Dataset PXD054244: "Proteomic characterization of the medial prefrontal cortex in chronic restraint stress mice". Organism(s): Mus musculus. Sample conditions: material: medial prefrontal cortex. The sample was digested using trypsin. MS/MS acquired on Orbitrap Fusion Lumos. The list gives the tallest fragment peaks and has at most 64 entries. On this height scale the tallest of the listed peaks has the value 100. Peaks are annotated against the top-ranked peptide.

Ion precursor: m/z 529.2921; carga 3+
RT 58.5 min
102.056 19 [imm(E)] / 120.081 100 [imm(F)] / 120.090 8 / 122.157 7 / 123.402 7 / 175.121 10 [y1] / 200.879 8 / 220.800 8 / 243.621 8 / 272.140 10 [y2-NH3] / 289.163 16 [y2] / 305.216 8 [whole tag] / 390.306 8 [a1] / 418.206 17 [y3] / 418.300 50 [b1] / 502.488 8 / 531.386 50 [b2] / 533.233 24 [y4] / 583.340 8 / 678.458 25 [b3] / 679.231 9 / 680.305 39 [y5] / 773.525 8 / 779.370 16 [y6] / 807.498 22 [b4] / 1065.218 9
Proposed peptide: (+304.21)-ILFEVFDENR, possible; else (+304.21)-LLFEVFDENR, possible
The I/L forms fit the peaks equally well.